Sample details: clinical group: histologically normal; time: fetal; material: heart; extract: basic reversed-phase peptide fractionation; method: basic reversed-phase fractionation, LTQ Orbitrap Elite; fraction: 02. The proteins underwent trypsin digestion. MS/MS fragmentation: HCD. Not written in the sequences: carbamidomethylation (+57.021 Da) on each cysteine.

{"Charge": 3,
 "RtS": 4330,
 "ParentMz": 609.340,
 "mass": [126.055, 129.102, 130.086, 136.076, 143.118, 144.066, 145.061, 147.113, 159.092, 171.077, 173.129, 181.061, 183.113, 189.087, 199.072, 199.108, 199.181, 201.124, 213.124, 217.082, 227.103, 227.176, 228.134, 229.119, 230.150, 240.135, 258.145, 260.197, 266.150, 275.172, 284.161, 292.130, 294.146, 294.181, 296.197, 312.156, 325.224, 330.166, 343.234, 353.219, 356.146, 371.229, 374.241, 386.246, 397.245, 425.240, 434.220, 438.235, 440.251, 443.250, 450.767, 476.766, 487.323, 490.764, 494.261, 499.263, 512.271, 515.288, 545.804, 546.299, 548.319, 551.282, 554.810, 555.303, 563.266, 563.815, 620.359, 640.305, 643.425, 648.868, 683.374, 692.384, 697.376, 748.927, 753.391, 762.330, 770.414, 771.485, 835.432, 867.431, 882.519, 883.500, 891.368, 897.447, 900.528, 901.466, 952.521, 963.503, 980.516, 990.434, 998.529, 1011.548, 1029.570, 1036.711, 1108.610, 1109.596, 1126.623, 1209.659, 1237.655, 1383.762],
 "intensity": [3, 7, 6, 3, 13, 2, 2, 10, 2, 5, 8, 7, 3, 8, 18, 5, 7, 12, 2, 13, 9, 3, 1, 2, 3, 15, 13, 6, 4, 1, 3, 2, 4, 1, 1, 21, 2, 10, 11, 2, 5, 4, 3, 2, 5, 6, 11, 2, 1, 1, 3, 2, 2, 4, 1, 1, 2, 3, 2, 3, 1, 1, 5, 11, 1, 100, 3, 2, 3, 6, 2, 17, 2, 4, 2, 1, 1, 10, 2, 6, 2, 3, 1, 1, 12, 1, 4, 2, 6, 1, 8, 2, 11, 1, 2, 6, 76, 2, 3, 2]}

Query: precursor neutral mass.
Take the m/z, subtract 1.00728, multiply what remains by 3, and you get 1824.998 Da.

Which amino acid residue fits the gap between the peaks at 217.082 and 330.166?
Measured gap 113.084 versus residue mass 113.084: a match to leucine or isoleucine (L/I).

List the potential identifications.
ESLLSGIPEEQRLNLK
Probability: 0.99

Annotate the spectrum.
y1-H2O at 129.10, y1-NH3 at 130.09, SG internal at 145.06, y1 at 147.11, SL-CO internal at 173.13, SL-H2O internal at 183.11, a2 at 189.09, b2-H2O at 199.07, PE-CO internal at 199.11, LL-CO internal at 199.18, SL internal at 201.12, b2 at 217.08, PE internal at 227.10, LL internal at 227.18, LN internal at 228.13, LSG-H2O internal at 240.14, LSG internal at 258.15, y2 at 260.20, b3-H2O at 312.16, b3 at 330.17, PEE internal at 356.15, LLSG internal at 371.23, y3 at 374.24, y6^2 at 386.25, b4-H2O at 425.24, b4 at 443.25, y7^2 at 450.77, y4 at 487.32, b5-H2O at 512.27, y8^2 at 515.29, y9-H2O^2 at 554.81, y9-NH3^2 at 555.30, y9^2 at 563.82, y10^2 at 620.36, PEEQR internal at 640.31, y5 at 643.43, y11^2 at 648.87, y12-H2O^2 at 683.37, y12^2 at 692.38, y13^2 at 748.93, PEEQRL internal at 753.39, y6 at 771.49, y7-H2O at 882.52, y7-NH3 at 883.50, y7 at 900.53, y8 at 1029.57, y9-H2O at 1108.61, y9-NH3 at 1109.60, y9 at 1126.62, y12 at 1383.76

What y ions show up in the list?
y1, y2, y3, y4, y5, y6, y7, y8, y9, y10, y11, y12 and y13.

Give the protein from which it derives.
Titin (TTN, Q8WZ42), residues 4064 to 4079.